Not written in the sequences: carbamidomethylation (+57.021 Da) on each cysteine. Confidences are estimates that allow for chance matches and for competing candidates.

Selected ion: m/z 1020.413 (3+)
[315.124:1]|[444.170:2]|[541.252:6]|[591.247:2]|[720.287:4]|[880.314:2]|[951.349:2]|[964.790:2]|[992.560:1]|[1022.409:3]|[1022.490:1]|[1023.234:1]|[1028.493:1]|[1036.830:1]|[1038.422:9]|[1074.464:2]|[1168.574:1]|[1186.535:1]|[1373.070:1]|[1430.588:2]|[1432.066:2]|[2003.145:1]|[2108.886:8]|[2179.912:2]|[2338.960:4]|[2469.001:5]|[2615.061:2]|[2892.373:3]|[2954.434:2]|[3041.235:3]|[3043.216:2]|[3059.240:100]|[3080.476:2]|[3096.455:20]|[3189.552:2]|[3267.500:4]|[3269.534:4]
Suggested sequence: AQDEFECAN(deam)GECINFSLTCDGVPHCK
How sure: 0.75
Next best: AQDEFECANGECIN(deam)FSLTCDGVPHCK (confidence 0.10)
From protein: Prolow-density lipoprotein receptor-related protein 1 (LRP1, Q07954) | Organism: Homo sapiens
Peak labels, assuming the first: 541.25 = y4, 1186.54 = y10, 2108.89 = y18, 2179.91 = y19, 2469.00 = y21, 1373.07 = y23 2+, 1430.59 = y24 2+, 315.12 = b3, 444.17 = b4, 591.25 = b5, 720.29 = b6, 880.31 = b7, 951.35 = b8, 3059.24 = parent

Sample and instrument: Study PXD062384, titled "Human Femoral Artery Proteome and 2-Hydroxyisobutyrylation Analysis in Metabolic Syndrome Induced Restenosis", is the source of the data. organism=Homo sapiens. Digest: trypsin. Data acquired on timsTOF Pro. Fragments with a clear isotope pattern were recalculated as singly charged ions.